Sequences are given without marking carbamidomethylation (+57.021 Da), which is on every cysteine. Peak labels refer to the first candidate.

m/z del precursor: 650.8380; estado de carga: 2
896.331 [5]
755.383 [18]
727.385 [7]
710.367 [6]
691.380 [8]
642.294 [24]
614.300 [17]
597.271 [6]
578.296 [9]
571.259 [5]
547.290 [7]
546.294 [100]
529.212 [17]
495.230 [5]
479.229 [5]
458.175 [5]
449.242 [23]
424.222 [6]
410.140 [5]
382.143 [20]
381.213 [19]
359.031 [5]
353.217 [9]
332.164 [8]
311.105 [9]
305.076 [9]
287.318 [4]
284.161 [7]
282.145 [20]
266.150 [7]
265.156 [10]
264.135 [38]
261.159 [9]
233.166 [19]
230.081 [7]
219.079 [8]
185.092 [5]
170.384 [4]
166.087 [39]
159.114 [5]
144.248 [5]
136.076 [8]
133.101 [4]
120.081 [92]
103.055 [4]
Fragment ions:
m/z 166.087: y1 +F
m/z 265.156: y2 +V
m/z 449.242: y4 +PS
m/z 546.294: y5 +P
m/z 261.159: b2 +LF
m/z 424.222: b3 +Y
m/z 571.259: b4 +M(+15.99)
m/z 642.294: b5 +A
m/z 755.383: b6 +L
m/z 578.296: b5-CH4SO
m/z 691.380: b6-CH4SO
m/z 233.166: a2
m/z 614.300: a5
m/z 727.385: a6
m/z 185.092: internal PS
m/z 219.079: internal M(+15.99)A
m/z 264.135: internal PPS-H2O
m/z 266.150: internal PSV-H2O
m/z 282.145: internal PPS
m/z 284.161: internal PSV
m/z 311.105: internal YM(+15.99)
m/z 332.164: internal M(+15.99)AL
m/z 381.213: internal PPSV
m/z 382.143: internal YM(+15.99)A
m/z 458.175: internal FYM(+15.99)
m/z 495.230: internal YM(+15.99)AL
m/z 529.212: internal FYM(+15.99)A
m/z 120.081: imm(F)
m/z 136.076: imm(Y)
Top candidate: LFYM(+15.99)ALPPSVF
Conf.: firm
Competing matches: n/a
Theoretical neutral mass: 1299.6573 Da | Mass error: +3.2 ppm | Share of listed intensity explained: 86% | Termini: one end was not made by the enzyme | Order not shown by the fragments: L1-F2, P8-S9

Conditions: This one is from Sordaria macrospora. Recorded for this sample: genotype: wild type; medium: SWG medium. Digest: trypsin. Fragmentation: HCD; instrument: Q Exactive HF.